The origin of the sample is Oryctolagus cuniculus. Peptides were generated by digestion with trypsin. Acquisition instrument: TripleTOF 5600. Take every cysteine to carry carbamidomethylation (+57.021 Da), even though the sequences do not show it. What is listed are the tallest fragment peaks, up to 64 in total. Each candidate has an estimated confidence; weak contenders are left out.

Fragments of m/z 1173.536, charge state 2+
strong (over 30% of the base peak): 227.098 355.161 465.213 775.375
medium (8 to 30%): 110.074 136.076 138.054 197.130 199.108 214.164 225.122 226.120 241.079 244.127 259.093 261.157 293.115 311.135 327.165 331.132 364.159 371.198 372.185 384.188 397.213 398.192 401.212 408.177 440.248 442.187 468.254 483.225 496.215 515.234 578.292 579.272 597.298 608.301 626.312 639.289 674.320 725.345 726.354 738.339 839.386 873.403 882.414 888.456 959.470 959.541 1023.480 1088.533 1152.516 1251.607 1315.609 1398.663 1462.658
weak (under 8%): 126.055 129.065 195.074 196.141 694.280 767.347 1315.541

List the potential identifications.
ASPEQLEEFYEALTCLGM(+15.99)NK, probability 0.99

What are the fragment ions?
261.157 = y2 | 465.213 = y4 | 578.292 = y5 | 738.339 = y6 | 839.386 = y7 | 1023.480 = y9 | 1152.516 = y10 | 1315.609 = y11 | 1462.658 = y12 | 626.312 = b6 | 244.127 = y2-NH3 | 401.212 = y4-CH4SO | 775.375 = y7-CH4SO | 888.456 = y8-CH4SO | 1088.533 = y10-CH4SO | 1251.607 = y11-CH4SO | 1398.663 = y12-CH4SO | 608.301 = b6-H2O | 355.161 = int PEQ | 136.076 = imm(Y)

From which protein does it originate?
Alpha-1-acid glycoprotein (ORM1, P25227), residues 151 to 170.

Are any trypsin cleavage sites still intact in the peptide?
No site was missed.